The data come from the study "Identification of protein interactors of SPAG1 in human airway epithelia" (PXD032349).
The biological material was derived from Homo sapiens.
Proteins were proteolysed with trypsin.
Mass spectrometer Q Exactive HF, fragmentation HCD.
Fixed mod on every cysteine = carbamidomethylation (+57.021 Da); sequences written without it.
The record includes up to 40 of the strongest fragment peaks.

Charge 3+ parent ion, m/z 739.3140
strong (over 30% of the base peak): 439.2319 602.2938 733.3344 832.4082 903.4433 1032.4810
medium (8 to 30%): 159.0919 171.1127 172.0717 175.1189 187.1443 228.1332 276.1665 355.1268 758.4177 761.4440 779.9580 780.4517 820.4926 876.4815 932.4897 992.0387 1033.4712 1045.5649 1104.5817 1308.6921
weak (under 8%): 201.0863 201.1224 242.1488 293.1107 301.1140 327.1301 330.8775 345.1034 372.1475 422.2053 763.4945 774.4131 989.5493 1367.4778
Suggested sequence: GNEAFNSGDYEEAVMYYTR
ID confidence: near certain, 99%
Competing matches: n/a
Modifications: none; Formula: C96H134N24O35S; Calculated mass: 2214.9164 Da; Error: +1.7 ppm; Backbone bonds with an ion: 11 of 18; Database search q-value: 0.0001; Species: Homo sapiens
Ions assigned:
y5	733.3344
y4	602.2938
y6	832.4082
y7	903.4433
y3	439.2319
y8	1032.4810
y1	175.1189
b2	172.0717
b4-NH3	355.1268
int. AV	171.1127
y2	276.1665
int. YE	293.1107
b4	372.1475
y3-NH3	422.2053
b3	301.1140
int. EA	201.0863